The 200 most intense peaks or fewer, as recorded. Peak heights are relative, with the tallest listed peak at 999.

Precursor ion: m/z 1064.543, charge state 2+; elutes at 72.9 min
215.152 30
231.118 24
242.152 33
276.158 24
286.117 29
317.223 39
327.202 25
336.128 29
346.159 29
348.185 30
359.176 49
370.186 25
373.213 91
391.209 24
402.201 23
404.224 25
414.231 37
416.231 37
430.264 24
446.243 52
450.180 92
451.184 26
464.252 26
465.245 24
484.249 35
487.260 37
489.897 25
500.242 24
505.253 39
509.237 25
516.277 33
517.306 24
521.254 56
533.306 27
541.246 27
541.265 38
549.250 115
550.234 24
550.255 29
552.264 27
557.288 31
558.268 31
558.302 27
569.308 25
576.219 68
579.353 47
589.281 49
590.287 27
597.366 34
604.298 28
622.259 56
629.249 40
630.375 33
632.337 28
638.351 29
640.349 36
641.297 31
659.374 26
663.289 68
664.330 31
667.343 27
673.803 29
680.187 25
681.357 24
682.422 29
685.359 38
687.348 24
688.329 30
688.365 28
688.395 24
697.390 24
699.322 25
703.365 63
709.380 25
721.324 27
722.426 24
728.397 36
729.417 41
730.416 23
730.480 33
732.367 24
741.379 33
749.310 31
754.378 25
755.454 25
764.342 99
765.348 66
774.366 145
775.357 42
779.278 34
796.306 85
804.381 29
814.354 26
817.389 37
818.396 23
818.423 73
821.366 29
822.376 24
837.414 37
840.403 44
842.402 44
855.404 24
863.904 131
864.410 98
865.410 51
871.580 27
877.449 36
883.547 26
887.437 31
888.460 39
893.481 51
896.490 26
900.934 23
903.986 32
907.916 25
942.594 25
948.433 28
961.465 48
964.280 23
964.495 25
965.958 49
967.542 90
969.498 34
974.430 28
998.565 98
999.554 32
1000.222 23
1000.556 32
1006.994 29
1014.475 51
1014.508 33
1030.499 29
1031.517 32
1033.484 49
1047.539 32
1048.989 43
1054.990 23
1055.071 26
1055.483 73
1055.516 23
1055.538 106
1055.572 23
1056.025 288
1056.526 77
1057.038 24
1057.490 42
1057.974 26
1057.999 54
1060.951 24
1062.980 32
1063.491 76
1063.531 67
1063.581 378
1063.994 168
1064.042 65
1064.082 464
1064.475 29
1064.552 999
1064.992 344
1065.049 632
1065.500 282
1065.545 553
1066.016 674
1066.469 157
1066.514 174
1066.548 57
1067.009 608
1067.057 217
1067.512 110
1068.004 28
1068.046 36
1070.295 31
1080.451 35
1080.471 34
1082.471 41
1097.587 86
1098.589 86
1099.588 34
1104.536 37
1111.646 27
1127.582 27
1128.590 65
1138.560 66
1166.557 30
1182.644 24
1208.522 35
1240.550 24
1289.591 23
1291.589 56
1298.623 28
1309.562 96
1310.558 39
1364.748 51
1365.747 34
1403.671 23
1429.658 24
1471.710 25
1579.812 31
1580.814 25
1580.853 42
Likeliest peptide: FC(pam)QVNTGPLPLLGQSEPEK - high
PTMs: propionamide on C2; Molecular formula: C94H150N24O30S; Calculated mass: 2127.0670 Da; Explained intensity: 15%; Bonds covered: 12 of 18; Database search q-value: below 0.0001; Observed mass: 2127.071 Da; Residues whose order the peaks leave open: F1-C2, P8-L9, P10-L11, G13-Q14, S15-E16, E18-K19
Peaks accounted for:
mz,ion
276.16,y2
373.21,y3
589.28,y5
774.37,y7
887.44,y8
1097.59,y10
1364.75,y13
1579.81,y15
903.99,y17^2
450.18,b3
549.25,b4
663.29,b5
764.34,b6
821.37,b7
1031.52,b9
484.25,y4-18
699.32,y6-18
1014.48,b9-17
521.25,a4
1055.54,precursor-18^2
1056.03,precursor-17^2
451.18,b3 isotope
550.26,b4 isotope
590.29,y5 isotope
765.35,b6 isotope
822.38,b7 isotope
1056.53,precursor-17^2 isotope
1098.59,y10 isotope
1099.59,y10 2nd isotope
1365.75,y13 isotope
1580.81,y15 isotope
Likely interfering peptide: SPPTSASVSTVIDGPTQILVR/2 at m/z 1063.08, with b6 541.27, y9 998.57, b11 1014.51, y10 1111.65

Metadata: The sample was obtained from Homo sapiens. Sample conditions: material: cerebral cortex; clinical group: chronic traumatic encephalopathy; extract: sarkosyl-insoluble fraction. The digestion used trypsin. The instrument in this experiment was timsTOF Pro.